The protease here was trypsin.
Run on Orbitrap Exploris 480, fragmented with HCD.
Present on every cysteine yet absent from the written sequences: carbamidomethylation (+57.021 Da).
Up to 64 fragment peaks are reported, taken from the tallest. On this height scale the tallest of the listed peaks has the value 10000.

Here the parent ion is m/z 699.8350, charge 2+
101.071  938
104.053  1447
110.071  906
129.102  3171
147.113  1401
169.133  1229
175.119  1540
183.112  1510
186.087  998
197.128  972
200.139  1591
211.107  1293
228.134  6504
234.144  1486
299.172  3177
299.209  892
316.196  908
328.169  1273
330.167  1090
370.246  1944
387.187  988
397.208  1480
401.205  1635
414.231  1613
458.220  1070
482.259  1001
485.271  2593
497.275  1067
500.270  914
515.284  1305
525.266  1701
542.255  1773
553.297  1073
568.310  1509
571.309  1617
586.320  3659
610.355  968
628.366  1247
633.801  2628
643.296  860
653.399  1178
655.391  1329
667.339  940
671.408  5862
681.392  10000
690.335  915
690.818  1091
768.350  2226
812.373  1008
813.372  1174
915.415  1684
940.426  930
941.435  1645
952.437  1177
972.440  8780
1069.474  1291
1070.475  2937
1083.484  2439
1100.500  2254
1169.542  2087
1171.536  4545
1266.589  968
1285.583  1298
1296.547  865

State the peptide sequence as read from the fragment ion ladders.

Precursor (2+) at m/z 699.8350: neutral mass 1397.655 Da.

y series (read from the C-terminus; start 19.018, water plus a proton):
y1 147.113: +128.095 = K
y2 234.144: +87.031 = S
y3 397.208: +163.064 = Y
y ion 525.266: +128.058 = possibly Q, or A + G
y ion 768.350: +243.084 = possibly D + Q, or E + N, or G + W
y ion 915.415: +147.065 = F
y ion 972.440: +57.025 = G
y ion 1100.500: +128.060 = Q
y ion 1171.536: +71.036 = A
y ion 1285.583: +114.047 = N
Going from the last y ion to the whole peptide (MH+): 113.08 = L/I

Reading the b ions from the N-terminus, with a proton (1.007) as the start:
b2 228.134: +227.127 = possibly A + R, or L/I + N, or Q + V
b3 299.172: +71.038 = A

What the steps support is LNAQGF{243.084}{128.058}YSK; they leave the rest open. Read L as L or I.

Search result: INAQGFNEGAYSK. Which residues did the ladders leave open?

243.084 Da is NE, whose residues add up to 243.086.
128.058 Da is GA, whose residues add up to 128.059.
The peptide's calculated mass is 1397.658 Da.

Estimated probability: 0.99
Annotated peaks:
147.11	y_1
234.14	y_2
397.21	y_3
525.27	y_5
768.35	y_7
915.42	y_8
972.44	y_9
1100.50	y_10
1171.54	y_11
1285.58	y_12
643.30	y_12(2+)
228.13	b_2
299.17	b_3
129.10	y_1-H2O
211.11	b_2-NH3
200.14	a_2
101.07	immonium Q